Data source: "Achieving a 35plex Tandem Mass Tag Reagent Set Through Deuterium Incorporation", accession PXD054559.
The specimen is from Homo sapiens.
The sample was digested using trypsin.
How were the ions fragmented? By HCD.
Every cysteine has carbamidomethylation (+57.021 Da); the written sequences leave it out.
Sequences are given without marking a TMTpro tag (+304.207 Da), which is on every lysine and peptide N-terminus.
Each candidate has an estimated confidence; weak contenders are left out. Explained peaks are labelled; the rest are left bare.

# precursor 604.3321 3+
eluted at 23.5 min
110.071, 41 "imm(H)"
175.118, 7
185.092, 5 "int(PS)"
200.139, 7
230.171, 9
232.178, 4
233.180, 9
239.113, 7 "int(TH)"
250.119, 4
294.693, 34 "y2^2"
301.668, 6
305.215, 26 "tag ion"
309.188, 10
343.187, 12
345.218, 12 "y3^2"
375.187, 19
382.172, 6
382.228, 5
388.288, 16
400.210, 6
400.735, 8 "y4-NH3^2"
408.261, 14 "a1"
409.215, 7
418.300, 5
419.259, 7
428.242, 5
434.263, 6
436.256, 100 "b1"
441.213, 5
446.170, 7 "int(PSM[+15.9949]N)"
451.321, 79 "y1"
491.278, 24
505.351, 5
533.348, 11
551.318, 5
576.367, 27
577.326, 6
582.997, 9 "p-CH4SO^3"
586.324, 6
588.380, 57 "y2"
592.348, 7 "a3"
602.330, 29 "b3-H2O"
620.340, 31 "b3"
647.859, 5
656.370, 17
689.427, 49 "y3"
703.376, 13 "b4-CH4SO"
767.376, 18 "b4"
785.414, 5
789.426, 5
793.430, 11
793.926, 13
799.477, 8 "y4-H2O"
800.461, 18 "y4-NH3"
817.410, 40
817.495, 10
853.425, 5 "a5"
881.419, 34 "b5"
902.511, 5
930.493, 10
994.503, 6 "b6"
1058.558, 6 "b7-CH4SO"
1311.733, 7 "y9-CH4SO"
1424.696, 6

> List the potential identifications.
MPSM[+15.9949]NIQTHK
ID confidence: firm

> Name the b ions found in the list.
b1, b3, b4, b5 and b6.

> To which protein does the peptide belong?
Neuroblast differentiation-associated protein AHNAK (AHNAK, Q09666), residues 1569 to 1578.

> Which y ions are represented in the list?
y1, y2 and y3.